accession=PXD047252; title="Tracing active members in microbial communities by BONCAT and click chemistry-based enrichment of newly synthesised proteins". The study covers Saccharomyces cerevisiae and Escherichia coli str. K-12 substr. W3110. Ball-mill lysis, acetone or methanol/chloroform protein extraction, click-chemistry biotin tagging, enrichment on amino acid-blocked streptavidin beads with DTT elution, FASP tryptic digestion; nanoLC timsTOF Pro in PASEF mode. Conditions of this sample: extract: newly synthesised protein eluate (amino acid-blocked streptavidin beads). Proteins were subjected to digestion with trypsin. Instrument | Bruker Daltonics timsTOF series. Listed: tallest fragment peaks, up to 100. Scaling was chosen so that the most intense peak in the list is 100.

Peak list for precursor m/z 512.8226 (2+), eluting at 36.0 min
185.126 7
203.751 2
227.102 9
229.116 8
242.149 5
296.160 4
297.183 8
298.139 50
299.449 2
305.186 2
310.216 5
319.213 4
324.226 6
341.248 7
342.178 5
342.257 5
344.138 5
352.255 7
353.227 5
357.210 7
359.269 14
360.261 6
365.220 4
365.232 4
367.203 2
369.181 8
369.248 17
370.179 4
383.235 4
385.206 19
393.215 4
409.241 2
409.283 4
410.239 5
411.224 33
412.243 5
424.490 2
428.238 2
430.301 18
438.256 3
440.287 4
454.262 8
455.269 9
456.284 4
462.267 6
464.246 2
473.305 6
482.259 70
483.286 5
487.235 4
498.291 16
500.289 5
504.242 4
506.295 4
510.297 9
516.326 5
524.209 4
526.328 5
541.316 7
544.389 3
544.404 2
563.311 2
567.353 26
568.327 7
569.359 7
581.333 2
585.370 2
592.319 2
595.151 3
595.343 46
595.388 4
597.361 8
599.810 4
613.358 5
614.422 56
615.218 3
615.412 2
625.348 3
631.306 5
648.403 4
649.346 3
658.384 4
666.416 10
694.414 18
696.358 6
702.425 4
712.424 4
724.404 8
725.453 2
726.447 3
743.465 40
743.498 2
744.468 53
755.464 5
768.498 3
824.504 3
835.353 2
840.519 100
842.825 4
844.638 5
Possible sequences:
1. ALPEALALVK (confidence 0.99)
Mods: none; Chemical formula: C48H85N11O13; Monoisotopic mass: 1023.6328 Da; Error: -2.1 ppm; Explained intensity: 55%; Cleavages seen: 6 of 9; Species: Escherichia coli; Measured neutral mass: 1023.631 Da
Peak annotations: 185.126 b2, 227.102 int PE, 298.139 int PEA, 359.269 y3, 369.248 int ALAL, 385.206 int EALA, 393.215 b4-H2O, 411.224 b4, 412.243 y8-NH3^2, 430.301 y4, 454.262 a5, 464.246 b5-H2O, 482.259 b5, 567.353 a6, 595.343 b6, 614.422 y6, 725.453 y7-H2O, 726.447 y7-NH3, 743.465 y7, 840.519 y8